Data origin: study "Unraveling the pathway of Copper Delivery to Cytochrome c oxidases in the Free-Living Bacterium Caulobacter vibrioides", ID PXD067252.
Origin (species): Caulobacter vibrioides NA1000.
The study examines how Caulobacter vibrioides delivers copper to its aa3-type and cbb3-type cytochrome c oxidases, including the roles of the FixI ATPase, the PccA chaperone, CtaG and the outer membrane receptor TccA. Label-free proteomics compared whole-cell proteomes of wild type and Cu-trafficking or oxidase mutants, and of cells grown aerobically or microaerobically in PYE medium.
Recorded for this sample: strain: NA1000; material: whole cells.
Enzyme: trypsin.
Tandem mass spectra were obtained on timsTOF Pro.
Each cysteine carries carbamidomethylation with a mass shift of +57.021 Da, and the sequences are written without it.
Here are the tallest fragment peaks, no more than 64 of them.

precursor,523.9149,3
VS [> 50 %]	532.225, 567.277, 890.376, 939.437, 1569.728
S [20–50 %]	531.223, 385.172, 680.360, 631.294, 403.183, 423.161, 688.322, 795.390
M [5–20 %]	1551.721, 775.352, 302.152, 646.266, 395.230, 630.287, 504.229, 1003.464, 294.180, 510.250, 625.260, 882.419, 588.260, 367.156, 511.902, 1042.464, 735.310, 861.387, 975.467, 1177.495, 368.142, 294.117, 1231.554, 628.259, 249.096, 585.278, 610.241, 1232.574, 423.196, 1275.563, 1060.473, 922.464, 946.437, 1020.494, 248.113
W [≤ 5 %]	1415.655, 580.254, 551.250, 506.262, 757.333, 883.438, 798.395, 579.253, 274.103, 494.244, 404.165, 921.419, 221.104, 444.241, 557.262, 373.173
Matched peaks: b2-H2O at 248.113; b2-NH3 at 249.096; int GDT at 274.103; y2 at 294.180; int EVGS at 373.173; b3-H2O at 385.172; y3 at 395.230; b3 at 403.183; int HEVG at 423.196; a4 at 504.229; y4 at 510.250; b4 at 532.225; y5 at 567.277; b11-H2O++ at 579.253; b11++ at 588.260; b5 at 631.294; y6 at 680.360; b6 at 688.322; b7-H2O at 757.333; b7 at 775.352; y7 at 795.390; y8 at 882.419; b8 at 890.376; y9-H2O at 921.419; y9 at 939.437; a9 at 975.467; b9 at 1003.464; y10-H2O at 1020.494; b10-H2O at 1042.464; b10 at 1060.473; y13-NH3 at 1415.655; prec at 1569.728
Proposed peptide: HQHEVGSDLGDTFK
Confidence in the match: high
Elemental formula: C67H100N20O24; Precursor error: +0.6 ppm; Order taken from the database: H1-H3, F13-K14